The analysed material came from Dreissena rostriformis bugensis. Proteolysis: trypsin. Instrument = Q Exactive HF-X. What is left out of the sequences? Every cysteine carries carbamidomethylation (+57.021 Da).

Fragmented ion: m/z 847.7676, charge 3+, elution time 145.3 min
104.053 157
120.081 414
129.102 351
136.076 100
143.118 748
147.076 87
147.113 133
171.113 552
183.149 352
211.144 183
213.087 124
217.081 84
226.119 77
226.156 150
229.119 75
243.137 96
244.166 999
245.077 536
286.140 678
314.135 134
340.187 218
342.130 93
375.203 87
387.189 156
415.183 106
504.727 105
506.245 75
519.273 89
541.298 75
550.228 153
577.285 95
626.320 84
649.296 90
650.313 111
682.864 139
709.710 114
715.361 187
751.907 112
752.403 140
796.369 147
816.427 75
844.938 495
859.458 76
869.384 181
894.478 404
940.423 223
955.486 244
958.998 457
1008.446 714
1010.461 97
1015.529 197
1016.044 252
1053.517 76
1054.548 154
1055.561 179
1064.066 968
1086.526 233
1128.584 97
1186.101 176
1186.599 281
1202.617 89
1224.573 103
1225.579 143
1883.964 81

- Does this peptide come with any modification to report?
  Modifications to report: none.

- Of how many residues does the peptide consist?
  Residue count: 23.

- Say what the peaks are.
  244.166 is y2 | 1064.066 is y19++ | 143.118 is a2 | 286.140 is b3 | 171.113 is b2 | 245.077 is internal DE | 844.938 is y15++ | 958.998 is y17++ | 894.478 is y16++ | 183.149 is internal PI-CO | 129.102 is y1-H2O | 1186.599 is y21++ isotope | 340.187 is internal EPI | 1015.529 is y18++ | 211.144 is internal PI | 1055.561 is y19-NH3++ | 1186.101 is y21++ | 104.053 is immonium M | 387.189 is a4 | 226.156 is y2-H2O | 752.403 is y13++ isotope | 147.113 is y1 | 751.907 is y13++ | 650.313 is y6 | 415.183 is b4 | 1128.584 is y20++ | 243.137 is internal IE | 342.130 is internal DEP | 375.203 is y3 | 217.081 is internal DE-CO | 859.458 is y8-NH3 | 816.427 is y14++ | 229.119 is internal LD

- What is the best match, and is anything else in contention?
  GLDEPIEVGEMRPIEIITSSMPK
Confidence in the match: secure, 99%

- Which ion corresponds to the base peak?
  That's y2 at m/z 244.166, in other words the last 2 residues (PK), charge 1+.

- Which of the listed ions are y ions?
  y1, y2, y3, y6, y13, y14, y15, y16, y17, y18, y19, y20 and y21.

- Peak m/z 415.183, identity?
  Ion: b4. m/z: 415.183. Corresponds to the first 4 residues (GLDE), charge 1+.